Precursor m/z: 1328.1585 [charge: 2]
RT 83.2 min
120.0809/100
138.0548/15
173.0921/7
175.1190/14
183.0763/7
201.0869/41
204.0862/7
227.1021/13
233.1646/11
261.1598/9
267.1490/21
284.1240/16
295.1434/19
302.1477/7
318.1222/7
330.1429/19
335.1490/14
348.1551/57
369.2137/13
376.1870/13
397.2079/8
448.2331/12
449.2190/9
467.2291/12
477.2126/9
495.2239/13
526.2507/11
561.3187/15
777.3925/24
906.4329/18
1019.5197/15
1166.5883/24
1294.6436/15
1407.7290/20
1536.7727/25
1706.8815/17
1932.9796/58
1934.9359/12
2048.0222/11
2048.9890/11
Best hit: EAFFIDPEGIELQFLESEIIC[Carbamidomethyl]R
Estimated confidence: 99%
Mods: carbamidomethylation on C21 | Mass error: +3.3 ppm | Cleavages seen: 16 of 21 | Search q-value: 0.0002 | Source protein: TPR domain protein (TDE_2696, Q73J80) | Position in protein: 181-202 | Measured neutral mass: 2654.302 Da
Peak identities: imm F 120.0809, y(16) 1932.9796, b(3) 348.1551, b(2) 201.0869, y(12) 1536.7727, y(9) 1166.5883, y(6) 777.3925, int FF-28 267.1490, y(11) 1407.7290, int FF 295.1434, b(3)-18 330.1429, y(7) 906.4329, y(14) 1706.8815, int PEG 284.1240, y(10) 1294.6436, y(4) 561.3187, y(8) 1019.5197, y(1) 175.1190, y(2) 335.1490, int FID 376.1870, int PE 227.1021, b(4) 495.2239, a(4) 467.2291, y(3) 448.2331, int FI-28 233.1646, int PEGIE 526.2507, int FI 261.1598, b(4)-18 477.2126, int PEGI 397.2079, b(2)-18 183.0763, a(2) 173.0921, y(2)-17 318.1222

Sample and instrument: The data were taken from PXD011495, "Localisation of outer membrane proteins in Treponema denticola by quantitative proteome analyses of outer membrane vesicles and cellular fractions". Species sampled: Treponema denticola ATCC 35405. Sample conditions: strain: ATCC 35405. Proteolysis: trypsin. Instrument | Q Exactive.